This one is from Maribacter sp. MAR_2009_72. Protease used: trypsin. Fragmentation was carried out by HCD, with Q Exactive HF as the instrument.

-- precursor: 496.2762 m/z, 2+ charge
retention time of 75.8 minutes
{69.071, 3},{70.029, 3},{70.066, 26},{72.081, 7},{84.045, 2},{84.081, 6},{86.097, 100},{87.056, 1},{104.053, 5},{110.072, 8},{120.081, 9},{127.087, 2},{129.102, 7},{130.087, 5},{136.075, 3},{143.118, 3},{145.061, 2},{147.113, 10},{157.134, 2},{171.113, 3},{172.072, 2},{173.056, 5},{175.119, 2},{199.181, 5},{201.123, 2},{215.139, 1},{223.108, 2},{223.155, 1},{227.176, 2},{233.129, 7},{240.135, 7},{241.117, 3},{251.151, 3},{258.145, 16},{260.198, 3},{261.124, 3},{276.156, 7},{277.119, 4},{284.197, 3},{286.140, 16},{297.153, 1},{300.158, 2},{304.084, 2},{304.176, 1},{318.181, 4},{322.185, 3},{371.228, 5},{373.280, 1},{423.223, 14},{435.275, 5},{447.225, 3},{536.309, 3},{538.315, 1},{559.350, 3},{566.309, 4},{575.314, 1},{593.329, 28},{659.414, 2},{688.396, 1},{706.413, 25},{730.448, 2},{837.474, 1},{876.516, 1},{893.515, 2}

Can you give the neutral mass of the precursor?
By the relation M = (m/z − 1.00728) × 2, M is 990.538 Da.

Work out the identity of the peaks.
147.113 → y1
276.156 → y2
423.223 → y3
536.309 → y4
593.329 → y5
706.413 → y6
876.516 → y8
173.056 → b2
286.140 → b3
129.102 → y1-H2O
130.087 → y1-NH3
575.314 → y5-H2O
145.061 → a2
258.145 → a3
143.118 → int GI-CO
171.113 → int GI
199.181 → int IL-CO
227.176 → int IL
277.119 → int FE
284.197 → int GIL
318.181 → int GIF
447.225 → int GIFE
84.045 → imm(E-H2O)
84.081 → imm(K-NH3)
86.097 → imm(L/I)
120.081 → imm(F)

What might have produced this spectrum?
DGILGIFEK [99%]
Looks chimeric with: HLALMPYVADLLK (3+, m/z 495.28): b2 251.151, y2 260.198, b3 322.185, y3 373.280, b4 435.275, b5 566.309